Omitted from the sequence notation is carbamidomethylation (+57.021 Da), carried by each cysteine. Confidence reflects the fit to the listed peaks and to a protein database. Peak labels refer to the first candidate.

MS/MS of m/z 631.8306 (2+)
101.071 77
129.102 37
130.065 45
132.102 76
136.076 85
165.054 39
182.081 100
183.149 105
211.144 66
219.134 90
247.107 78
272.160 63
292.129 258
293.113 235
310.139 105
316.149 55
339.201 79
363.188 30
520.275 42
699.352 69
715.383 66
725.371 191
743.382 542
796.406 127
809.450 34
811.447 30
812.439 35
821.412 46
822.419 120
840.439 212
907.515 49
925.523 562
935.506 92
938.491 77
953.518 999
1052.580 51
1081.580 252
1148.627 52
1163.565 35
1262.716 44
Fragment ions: 182.081: y1 +Y, 310.139: y2 +Q, 520.275: y4 +PI, 743.382: b6, 840.439: b7 +P, 953.518: b8 +I, 1081.580: b9 +Q, 292.129: y2-H2O, 293.113: y2-NH3, 725.371: b6-H2O, 363.188: b6-H2O²⁺, 822.419: b7-H2O, 935.506: b8-H2O, 272.160: a3, 715.383: a6, 812.439: a7, 925.523: a8, 183.149: internal PI-CO, 211.144: internal PI, 339.201: internal PIQ, 101.071: immonium Q, 136.076: immonium Y
ID: EGIRWTPIQY [very likely]
PTMs: none
Matched intensity: 81%
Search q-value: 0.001
From protein: Unconventional myosin-If (MYO1F, O00160)
Measured neutral mass: 1261.647 Da
Residues whose order the peaks leave open: E1-T6

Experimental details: Recorded for this sample: organism: Homo sapiens infected with Mycobacterium bovis BCG; strain: THP-1; material: macrophage-like cells (PMA-differentiated); treatment: infection with BCG-GFP; extract: HLA class I-bound peptides (W6/32 immunoprecipitation); fraction: pooled odd HPLC fractions. Digestion: none; peptides measured without protease treatment. Tandem mass spectra were obtained on Orbitrap Fusion Lumos.